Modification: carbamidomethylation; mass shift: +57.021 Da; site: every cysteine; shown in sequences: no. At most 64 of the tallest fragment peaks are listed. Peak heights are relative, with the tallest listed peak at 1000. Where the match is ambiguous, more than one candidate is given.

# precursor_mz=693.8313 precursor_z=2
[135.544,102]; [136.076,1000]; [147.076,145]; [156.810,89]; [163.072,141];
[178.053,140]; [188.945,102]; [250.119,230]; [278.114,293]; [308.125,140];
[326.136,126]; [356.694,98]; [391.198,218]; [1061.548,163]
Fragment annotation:
ion	m/z
imm Y	136.076
b2+	278.114
a2+	250.119
b3+	391.198
y2+	163.072
y3-H2O+	308.125
y3+	326.136
ID: NYILDQTNVYGS (prob. 80%)
Observed mass: 1385.648 Da

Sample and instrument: Origin (species): Homo sapiens. Sample details: strain: HEK293T; material: cell lysate immunoprecipitate; genotype: overexpression of tagged ZMYND8, ubiquitin and SPOP. Digested with trypsin. Data acquired on LTQ Orbitrap Elite. Where isotope peaks gave a fragment's charge, it was converted to its singly charged m/z.